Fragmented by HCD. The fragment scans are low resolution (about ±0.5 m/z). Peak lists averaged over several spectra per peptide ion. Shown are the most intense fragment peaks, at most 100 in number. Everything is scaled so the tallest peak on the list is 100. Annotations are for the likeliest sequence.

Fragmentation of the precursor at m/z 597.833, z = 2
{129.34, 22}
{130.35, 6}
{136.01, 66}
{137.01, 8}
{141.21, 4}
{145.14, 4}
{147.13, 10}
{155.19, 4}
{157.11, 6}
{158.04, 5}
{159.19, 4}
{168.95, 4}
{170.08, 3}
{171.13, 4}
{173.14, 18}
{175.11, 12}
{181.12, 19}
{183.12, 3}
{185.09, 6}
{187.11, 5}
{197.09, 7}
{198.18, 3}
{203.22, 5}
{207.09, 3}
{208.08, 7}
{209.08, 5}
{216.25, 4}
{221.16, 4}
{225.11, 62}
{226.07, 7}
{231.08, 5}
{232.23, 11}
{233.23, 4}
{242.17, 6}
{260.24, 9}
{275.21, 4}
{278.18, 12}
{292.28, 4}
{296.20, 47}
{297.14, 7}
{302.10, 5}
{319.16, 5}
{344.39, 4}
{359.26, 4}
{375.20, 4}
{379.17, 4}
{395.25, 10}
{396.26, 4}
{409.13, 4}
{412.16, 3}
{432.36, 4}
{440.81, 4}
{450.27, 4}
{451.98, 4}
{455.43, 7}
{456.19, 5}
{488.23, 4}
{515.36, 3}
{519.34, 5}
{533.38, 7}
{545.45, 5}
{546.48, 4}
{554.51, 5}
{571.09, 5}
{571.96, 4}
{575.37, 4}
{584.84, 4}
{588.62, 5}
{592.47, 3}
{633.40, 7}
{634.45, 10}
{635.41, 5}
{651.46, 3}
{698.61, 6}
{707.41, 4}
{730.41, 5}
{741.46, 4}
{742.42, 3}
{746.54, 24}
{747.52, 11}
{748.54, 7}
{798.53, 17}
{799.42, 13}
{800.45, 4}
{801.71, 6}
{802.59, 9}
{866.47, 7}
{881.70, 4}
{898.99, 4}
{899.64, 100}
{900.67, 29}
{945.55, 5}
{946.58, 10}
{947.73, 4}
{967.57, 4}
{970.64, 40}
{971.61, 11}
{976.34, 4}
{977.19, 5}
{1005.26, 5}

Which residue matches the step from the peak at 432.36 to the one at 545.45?
The gap is 113.09, which matches leucine or isoleucine (L/I), residue mass 113.08.

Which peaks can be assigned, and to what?
  175.11 y1 +R
  432.36 y4 +SVA
  545.45 y5 +I
  802.59 y8 +GSI
  899.64 y9 +P
  970.64 y10 +A
  225.11 b2 +SH
  296.20 b3 +A
  450.27 b5 +PG
  207.09 b2-H2O
  278.18 b3-H2O
  375.20 b4-H2O
  519.34 b6-H2O
  197.09 a2
  900.67 y9 isotope
  971.61 y10 isotope

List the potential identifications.
SHAPGSIISVAR - very high

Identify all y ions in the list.
y1, y4, y5, y8, y9 and y10.

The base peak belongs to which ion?
The peak at m/z 899.64 comes from y9, that is, the last 9 residues (PGSIISVAR), charge 1+.

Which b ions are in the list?
b2, b3 and b5.